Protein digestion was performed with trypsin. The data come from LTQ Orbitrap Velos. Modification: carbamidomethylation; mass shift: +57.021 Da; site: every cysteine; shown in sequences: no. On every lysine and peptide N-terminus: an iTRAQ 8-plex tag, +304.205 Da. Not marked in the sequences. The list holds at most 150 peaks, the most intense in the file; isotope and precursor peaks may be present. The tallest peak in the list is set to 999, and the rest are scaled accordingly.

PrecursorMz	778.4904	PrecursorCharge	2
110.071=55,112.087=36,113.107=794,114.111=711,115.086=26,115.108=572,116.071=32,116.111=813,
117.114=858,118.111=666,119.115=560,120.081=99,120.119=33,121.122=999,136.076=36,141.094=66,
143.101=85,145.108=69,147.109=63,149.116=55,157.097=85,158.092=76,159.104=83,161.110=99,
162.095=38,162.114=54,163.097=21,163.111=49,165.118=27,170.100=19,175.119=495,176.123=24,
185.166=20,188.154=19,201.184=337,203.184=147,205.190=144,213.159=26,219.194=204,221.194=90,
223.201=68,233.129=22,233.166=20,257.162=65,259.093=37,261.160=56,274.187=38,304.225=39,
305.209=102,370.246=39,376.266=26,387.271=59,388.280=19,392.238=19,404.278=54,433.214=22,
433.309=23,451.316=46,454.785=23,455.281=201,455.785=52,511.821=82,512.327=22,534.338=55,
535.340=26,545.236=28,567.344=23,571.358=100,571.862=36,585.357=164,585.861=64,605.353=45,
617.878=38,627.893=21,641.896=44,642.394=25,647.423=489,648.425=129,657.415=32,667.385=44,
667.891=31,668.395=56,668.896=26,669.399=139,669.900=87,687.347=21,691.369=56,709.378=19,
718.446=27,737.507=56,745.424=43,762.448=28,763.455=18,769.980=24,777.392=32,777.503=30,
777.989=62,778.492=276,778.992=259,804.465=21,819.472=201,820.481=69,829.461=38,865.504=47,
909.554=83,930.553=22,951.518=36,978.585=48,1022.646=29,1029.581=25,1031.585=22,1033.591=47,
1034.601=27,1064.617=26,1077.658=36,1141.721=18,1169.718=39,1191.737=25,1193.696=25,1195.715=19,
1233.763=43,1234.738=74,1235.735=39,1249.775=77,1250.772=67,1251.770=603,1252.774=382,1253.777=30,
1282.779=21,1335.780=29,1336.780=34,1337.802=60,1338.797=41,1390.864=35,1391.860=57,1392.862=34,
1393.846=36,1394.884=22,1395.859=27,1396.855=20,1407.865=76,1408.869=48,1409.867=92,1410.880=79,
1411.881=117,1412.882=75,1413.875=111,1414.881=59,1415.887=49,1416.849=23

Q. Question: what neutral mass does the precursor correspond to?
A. 1554.966 Da [(m/z − 1.00728) × 2].

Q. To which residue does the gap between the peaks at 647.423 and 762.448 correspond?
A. Observed difference: 115.025. Matching residue: aspartate (D). Residue mass: 115.027.

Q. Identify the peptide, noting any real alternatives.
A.
1. KGDLFLVR, secure, 99%

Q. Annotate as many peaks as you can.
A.
- tag reporter, 121.122
- tag reporter, 117.114
- tag reporter, 116.111
- tag reporter, 113.107
- tag reporter, 114.111
- tag reporter, 118.111
- tag reporter, 115.108
- tag reporter, 119.115
- y1, 175.119
- y5, 647.423
- p²⁺, 778.492
- p²⁺ iso1, 778.992
- y7, 819.472
- b5²⁺, 585.357
- y5 iso1, 648.425
- tag ion, 305.209
- b3, 909.554
- b4²⁺, 511.821
- y1-NH3, 158.092
- y7 iso1, 820.481
- y2-NH3, 257.162
- b5²⁺ iso1, 585.861
- y3, 387.271
- b1, 737.507
- y4, 534.338
- b6²⁺, 641.896
- y6-NH3, 745.424
- y3-NH3, 370.246
- b5, 1169.718
- y2, 274.187
- R-NH3 immonium, 112.087
- tag reporter, 120.119
- b4, 1022.646
- y6, 762.448
- y4 iso1, 535.340
- b6²⁺ iso1, 642.394
- p-NH3²⁺, 769.980
- y1 iso1, 176.123
- b4²⁺ iso1, 512.327
- b6, 1282.779
- a5, 1141.721
- y6 iso1, 763.455

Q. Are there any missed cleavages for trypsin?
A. No cut occurred after K1, so the count is 1.

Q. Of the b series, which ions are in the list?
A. b1, b3, b4, b5 and b6.

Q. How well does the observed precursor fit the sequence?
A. The m/z should be 778.4926 in theory, so the error is -2.9 ppm.

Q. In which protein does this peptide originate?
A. Cell division cycle protein 48 (hCdc48, B5Y3R0), residues 146 to 153.